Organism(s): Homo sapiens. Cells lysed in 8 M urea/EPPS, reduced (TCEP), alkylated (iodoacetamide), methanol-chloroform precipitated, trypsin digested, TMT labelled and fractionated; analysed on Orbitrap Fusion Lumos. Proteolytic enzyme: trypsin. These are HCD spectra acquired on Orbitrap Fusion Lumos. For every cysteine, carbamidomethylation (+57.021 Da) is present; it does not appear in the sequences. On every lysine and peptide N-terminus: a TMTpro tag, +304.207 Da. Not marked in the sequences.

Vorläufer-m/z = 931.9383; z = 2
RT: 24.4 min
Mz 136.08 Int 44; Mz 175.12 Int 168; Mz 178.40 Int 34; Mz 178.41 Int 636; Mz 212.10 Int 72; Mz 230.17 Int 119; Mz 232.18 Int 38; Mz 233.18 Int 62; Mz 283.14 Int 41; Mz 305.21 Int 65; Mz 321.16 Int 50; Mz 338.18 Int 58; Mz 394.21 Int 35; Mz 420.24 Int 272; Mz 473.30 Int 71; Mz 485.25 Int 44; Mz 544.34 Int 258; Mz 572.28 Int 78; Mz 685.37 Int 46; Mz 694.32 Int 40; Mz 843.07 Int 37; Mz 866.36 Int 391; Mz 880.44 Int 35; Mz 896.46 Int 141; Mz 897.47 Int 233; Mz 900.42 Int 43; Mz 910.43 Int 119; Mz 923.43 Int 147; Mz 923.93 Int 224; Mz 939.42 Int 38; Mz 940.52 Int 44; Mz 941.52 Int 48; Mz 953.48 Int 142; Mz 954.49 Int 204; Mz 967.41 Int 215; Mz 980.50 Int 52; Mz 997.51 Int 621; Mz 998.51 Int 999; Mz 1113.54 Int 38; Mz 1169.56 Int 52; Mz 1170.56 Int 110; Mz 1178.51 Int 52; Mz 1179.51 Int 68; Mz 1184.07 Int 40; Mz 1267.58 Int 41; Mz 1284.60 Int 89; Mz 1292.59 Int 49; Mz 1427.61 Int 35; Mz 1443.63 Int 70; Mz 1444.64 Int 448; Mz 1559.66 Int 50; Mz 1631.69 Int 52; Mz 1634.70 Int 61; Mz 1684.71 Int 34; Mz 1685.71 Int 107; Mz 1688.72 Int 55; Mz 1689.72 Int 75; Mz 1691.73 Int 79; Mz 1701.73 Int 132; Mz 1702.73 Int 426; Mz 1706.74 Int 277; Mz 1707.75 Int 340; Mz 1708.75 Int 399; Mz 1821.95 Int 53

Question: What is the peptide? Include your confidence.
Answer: DCNGDTPNLSFYR (prob. 99%)

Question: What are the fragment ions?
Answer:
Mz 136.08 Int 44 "immonium Y"; Mz 175.12 Int 168 "y1"; Mz 178.40 Int 34 "?"; Mz 178.41 Int 636 "?"; Mz 212.10 Int 72 "?"; Mz 230.17 Int 119 "?"; Mz 232.18 Int 38 "?"; Mz 233.18 Int 62 "?"; Mz 283.14 Int 41 "?"; Mz 305.21 Int 65 "intact tag"; Mz 321.16 Int 50 "y2-NH3"; Mz 338.18 Int 58 "y2"; Mz 394.21 Int 35 "?"; Mz 420.24 Int 272 "b1"; Mz 473.30 Int 71 "?"; Mz 485.25 Int 44 "y3"; Mz 544.34 Int 258 "?"; Mz 572.28 Int 78 "y4"; Mz 685.37 Int 46 "y5"; Mz 694.32 Int 40 "b3"; Mz 843.07 Int 37 "?"; Mz 866.36 Int 391 "b5"; Mz 880.44 Int 35 "?"; Mz 896.46 Int 141 "y7"; Mz 897.47 Int 233 "?"; Mz 900.42 Int 43 "?"; Mz 910.43 Int 119 "?"; Mz 923.43 Int 147 "precursor-NH3 2+"; Mz 923.93 Int 224 "precursor-NH3 2+ 13C"; Mz 939.42 Int 38 "a6"; Mz 940.52 Int 44 "?"; Mz 941.52 Int 48 "?"; Mz 953.48 Int 142 "?"; Mz 954.49 Int 204 "?"; Mz 967.41 Int 215 "b6"; Mz 980.50 Int 52 "?"; Mz 997.51 Int 621 "y8"; Mz 998.51 Int 999 "?"; Mz 1113.54 Int 38 "?"; Mz 1169.56 Int 52 "y10"; Mz 1170.56 Int 110 "?"; Mz 1178.51 Int 52 "b8"; Mz 1179.51 Int 68 "b8 13C"; Mz 1184.07 Int 40 "?"; Mz 1267.58 Int 41 "?"; Mz 1284.60 Int 89 "?"; Mz 1292.59 Int 49 "?"; Mz 1427.61 Int 35 "?"; Mz 1443.63 Int 70 "y12"; Mz 1444.64 Int 448 "?"; Mz 1559.66 Int 50 "?"; Mz 1631.69 Int 52 "?"; Mz 1634.70 Int 61 "?"; Mz 1684.71 Int 34 "?"; Mz 1685.71 Int 107 "?"; Mz 1688.72 Int 55 "?"; Mz 1689.72 Int 75 "?"; Mz 1691.73 Int 79 "?"; Mz 1701.73 Int 132 "?"; Mz 1702.73 Int 426 "?"; Mz 1706.74 Int 277 "?"; Mz 1707.75 Int 340 "?"; Mz 1708.75 Int 399 "?"; Mz 1821.95 Int 53 "?"

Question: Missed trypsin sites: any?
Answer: Zero missed sites.

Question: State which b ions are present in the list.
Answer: b1, b3, b5, b6 and b8.